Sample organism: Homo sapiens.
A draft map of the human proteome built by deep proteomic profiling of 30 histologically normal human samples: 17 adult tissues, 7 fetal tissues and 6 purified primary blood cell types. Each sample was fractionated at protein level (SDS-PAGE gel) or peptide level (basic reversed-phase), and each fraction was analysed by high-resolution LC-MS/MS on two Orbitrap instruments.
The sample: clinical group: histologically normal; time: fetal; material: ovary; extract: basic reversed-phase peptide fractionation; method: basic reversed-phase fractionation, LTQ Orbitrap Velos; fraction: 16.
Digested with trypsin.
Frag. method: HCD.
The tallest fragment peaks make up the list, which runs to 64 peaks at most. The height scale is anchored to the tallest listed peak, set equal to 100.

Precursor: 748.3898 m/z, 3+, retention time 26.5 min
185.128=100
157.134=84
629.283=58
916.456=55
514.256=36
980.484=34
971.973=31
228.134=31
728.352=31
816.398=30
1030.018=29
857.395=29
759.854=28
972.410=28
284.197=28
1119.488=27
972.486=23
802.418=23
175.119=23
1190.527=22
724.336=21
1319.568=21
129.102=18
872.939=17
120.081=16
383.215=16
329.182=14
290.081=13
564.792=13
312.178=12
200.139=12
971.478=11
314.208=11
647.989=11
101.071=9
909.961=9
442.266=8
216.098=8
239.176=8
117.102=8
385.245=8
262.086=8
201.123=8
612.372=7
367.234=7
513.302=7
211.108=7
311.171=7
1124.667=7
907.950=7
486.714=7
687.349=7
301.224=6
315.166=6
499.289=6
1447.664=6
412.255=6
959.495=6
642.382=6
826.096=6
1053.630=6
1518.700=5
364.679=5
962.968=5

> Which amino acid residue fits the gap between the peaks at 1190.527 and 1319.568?
That is a gap of 129.041, so it matches glutamate (E) (residue mass 129.043).

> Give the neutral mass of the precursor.
That works out to 2242.148 Da: (m/z − 1.00728) × 3.

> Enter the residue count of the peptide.
It contains 20 residues.

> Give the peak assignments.
y1: 175.119
y2: 312.178
y3: 383.215
y4: 514.256
y5: 629.283
y6: 728.352
y6 2+: 364.679
y7: 857.395
y8 2+: 486.714
y9: 1119.488
y10: 1190.527
y11: 1319.568
y12: 1447.664
y12 2+: 724.336
y13: 1518.700
y13 2+: 759.854
y14 2+: 816.398
y15 2+: 872.939
y16 2+: 916.456
y17 2+: 980.484
y18 2+: 1030.018
b2: 185.128
b3: 284.197
b4: 412.255
b5: 499.289
b6: 612.372
b10: 1053.630
b11: 1124.667
y17-H2O 2+: 971.478
y17-NH3 2+: 971.973
a2: 157.134
internal AK: 200.139
internal SL: 201.123
internal QS: 216.098
internal VQ: 228.134
internal QSL-H2O: 311.171
internal SLL: 314.208
internal VQS: 315.166
internal QSL: 329.182
internal SLLA: 385.245
internal QSLL: 442.266
imm. Q: 101.071
imm. F: 120.081

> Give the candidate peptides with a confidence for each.
1. ALVQSLLAKEAFDEVDMAHR (confidence 99%)

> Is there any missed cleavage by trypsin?
The missed-cleavage count is 1, with no cut after K9.

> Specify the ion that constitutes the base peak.
The peak at m/z 185.128 comes from b2, that is, the first 2 residues (AL), charge 1+.

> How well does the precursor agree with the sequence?
A theoretical m/z of 748.3878 puts the error at +2.7 ppm.